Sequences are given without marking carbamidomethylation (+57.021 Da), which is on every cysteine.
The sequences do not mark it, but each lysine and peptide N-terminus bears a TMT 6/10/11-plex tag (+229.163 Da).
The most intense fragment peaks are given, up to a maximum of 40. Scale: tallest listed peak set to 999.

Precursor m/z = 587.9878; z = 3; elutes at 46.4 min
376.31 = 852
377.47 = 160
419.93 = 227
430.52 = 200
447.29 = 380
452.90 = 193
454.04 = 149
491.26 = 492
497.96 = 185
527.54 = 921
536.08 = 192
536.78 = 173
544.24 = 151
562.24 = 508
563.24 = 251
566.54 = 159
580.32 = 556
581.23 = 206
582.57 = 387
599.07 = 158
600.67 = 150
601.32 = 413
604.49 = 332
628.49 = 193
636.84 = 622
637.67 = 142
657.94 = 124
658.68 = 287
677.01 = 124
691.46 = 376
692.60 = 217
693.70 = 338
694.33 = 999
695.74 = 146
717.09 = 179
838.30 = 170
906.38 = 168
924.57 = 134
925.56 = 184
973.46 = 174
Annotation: 376.31 y1 +K, 447.29 y2 +A, 562.24 y3 +D, 691.46 y4 +E, 419.93 y5^2+ +F, 925.56 y6 +S, 636.84 y9^2+ +EFA, 924.57 b6, 536.78 b7^2+ +F, 658.68 b9^2+ +ED, 694.33 b10^2+ +A, 527.54 b7-H2O^2+, 377.47 y1 13C, 563.24 y3 13C, 692.60 y4 13C
Hits:
1) FIEFASFEDAK [99%]
Mods: only the fixed ones
Precursor mass error: +1.4 ppm
Intensity explained: 53%
Protein match: Nucleolin (NCL, P19338)
Species: Homo sapiens
Measured neutral mass: 1760.942 Da
Order not shown by the fragments: F1-I2, E3-A5

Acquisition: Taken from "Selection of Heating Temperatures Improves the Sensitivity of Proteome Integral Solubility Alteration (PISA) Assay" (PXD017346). The sample was obtained from Homo sapiens. Sample details: material: cell line lysate. The digesting enzyme was trypsin. The instrument in this experiment was Orbitrap Fusion; ions were fragmented by CID. The fragment scans are low resolution (about ±0.5 m/z).